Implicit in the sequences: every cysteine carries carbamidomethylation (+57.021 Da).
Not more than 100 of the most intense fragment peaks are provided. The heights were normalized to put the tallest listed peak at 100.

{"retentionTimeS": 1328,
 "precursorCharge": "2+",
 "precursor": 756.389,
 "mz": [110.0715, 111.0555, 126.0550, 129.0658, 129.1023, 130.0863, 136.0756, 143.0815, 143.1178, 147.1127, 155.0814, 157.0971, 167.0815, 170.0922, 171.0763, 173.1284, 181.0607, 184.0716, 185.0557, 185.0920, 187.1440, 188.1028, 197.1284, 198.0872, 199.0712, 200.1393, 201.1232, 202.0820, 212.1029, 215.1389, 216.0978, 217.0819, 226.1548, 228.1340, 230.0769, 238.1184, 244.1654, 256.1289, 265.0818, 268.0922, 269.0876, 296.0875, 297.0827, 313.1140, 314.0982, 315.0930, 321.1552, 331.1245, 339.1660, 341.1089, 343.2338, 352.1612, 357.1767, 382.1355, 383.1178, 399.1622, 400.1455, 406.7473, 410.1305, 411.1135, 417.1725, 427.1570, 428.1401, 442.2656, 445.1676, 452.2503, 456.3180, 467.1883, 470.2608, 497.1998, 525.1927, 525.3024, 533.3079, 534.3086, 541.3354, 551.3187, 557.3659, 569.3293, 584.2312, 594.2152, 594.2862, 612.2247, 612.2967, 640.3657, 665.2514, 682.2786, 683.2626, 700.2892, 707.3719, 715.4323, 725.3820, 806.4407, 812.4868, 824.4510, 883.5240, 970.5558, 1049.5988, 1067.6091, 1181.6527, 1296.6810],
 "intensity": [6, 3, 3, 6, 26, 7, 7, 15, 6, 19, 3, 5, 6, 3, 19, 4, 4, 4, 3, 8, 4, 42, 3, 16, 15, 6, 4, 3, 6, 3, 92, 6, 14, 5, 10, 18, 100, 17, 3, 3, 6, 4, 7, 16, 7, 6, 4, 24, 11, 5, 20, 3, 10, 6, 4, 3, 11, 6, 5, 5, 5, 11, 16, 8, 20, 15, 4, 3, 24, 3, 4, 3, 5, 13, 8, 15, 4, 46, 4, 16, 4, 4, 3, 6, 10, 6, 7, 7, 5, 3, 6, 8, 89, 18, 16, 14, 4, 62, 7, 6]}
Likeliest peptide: NTN(deam)NPSAPGTTIVPK
Estimated confidence: firm
PTMs: deamidation on N3
Formula: C64H106N18O24
Share of listed intensity explained: 74%
Backbone bonds with an ion: 12 of 14
From protein: Aspartokinase (Cthe_1375, A3DF78)
Location: 276-290
Observed mass: 1510.763 Da
Residues the ladder does not order: N1-T2, G9-T10
Peaks accounted for: 147.1127 [y1] | 244.1654 [y2] | 343.2338 [y3] | 456.3180 [y4] | 557.3659 [y5] | 715.4323 [y7] | 812.4868 [y8] | 406.7473 [y8++] | 883.5240 [y9] | 442.2656 [y9++] | 970.5558 [y10] | 1067.6091 [y11] | 534.3086 [y11++] | 1181.6527 [y12] | 1296.6810 [y13] | 216.0978 [b2] | 331.1245 [b3] | 445.1676 [b4] | 700.2892 [b7] | 129.1023 [y1-H2O] | 130.0863 [y1-NH3] | 226.1548 [y2-H2O] | 1049.5988 [y11-H2O] | 525.3024 [y11-H2O++] | 198.0872 [b2-H2O] | 199.0712 [b2-NH3] | 313.1140 [b3-H2O] | 314.0982 [b3-NH3] | 427.1570 [b4-H2O] | 428.1401 [b4-NH3] | 525.1927 [b5-NH3] | 612.2247 [b6-NH3] | 682.2786 [b7-H2O] | 683.2626 [b7-NH3] | 188.1028 [a2] | 417.1725 [a4] | 155.0814 [int PG] | 157.0971 [int PS-CO] | 167.0815 [int PS-H2O] | 185.0920 [int PS] | 187.1440 [int TI-CO] | 197.1284 [int VP] | 202.0820 [int N(deam)N-CO] | 212.1029 [int NP] | 215.1389 [int TI] | 217.0819 [int TN(deam)] | 230.0769 [int N(deam)N] | 238.1184 [int PSA-H2O] | 256.1289 [int PSA] | 357.1767 [int PGTT] | 470.2608 [int PGTTI] | 569.3293 [int PGTTIV]

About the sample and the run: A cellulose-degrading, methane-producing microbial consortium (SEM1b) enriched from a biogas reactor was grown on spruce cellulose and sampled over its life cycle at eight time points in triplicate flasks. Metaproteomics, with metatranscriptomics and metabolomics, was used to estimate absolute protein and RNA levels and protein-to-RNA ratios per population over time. Conditions of this sample: organism: SEM1b microbial consortium (Ruminiclostridium thermocellum, Coprothermobacter proteolyticus, Methanothermobacter thermautotrophicus and others); material: cells from culture; medium: spruce cellulose medium; time: 23 h. Cleaved with trypsin. Fragmentation: HCD; instrument: Q Exactive.